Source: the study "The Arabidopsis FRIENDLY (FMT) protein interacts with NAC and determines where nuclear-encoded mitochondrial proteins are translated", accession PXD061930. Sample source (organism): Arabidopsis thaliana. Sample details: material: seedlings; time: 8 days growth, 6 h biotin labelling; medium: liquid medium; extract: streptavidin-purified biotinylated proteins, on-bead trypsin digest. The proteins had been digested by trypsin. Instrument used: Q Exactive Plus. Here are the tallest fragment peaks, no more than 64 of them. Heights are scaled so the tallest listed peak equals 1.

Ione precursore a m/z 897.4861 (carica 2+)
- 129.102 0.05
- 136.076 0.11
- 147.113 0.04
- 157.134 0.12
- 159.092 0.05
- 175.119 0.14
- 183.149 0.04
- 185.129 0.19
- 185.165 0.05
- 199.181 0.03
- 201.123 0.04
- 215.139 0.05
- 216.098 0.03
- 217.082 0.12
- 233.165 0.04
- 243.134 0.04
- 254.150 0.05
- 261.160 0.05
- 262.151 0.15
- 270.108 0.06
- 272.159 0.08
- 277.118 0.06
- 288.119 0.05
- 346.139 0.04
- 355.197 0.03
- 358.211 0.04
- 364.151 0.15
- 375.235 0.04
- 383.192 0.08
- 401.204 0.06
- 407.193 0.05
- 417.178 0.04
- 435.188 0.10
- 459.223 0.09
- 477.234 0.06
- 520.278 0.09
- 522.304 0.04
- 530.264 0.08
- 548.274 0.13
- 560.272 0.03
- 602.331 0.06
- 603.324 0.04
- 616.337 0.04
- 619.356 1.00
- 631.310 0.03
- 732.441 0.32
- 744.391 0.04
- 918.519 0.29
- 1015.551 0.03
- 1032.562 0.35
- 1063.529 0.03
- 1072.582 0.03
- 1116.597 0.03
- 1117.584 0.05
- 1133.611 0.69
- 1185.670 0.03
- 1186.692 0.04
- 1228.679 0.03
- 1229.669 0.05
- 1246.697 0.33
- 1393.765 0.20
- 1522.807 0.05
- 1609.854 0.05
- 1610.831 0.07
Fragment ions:
175.119  y1+
262.151  y2+
375.235  y3+
522.304  y4+
619.356  y5+
732.441  y6+
918.519  y7+
1032.562  y8+
1133.611  y9+
1246.697  y10+
1393.765  y11+
1522.807  y12+
185.129  b2+
272.159  b3+
401.204  b4+
548.274  b5+
358.211  y3-NH3+
602.331  y5-NH3+
1228.679  y10-H2O+
1229.669  y10-NH3+
254.150  b3-H2O+
383.192  b4-H2O+
530.264  b5-H2O+
744.391  b7-H2O+
157.134  a2+
520.278  a5+
201.123  int. LS
215.139  int. LT
216.098  int. TN
217.082  int. SE
233.165  int. FL-CO
261.160  int. FL
270.108  int. ASE-H2O
277.118  int. EF
288.119  int. ASE
346.139  int. SEF-H2O
364.151  int. SEF
435.188  int. ASEF
477.234  int. SEFL
159.092  imm. W
Candidate peptides:
1) IASEFLTNWLPFLSR 0.99
Precursor mass error: +3.6 ppm; Matched intensity: 84%; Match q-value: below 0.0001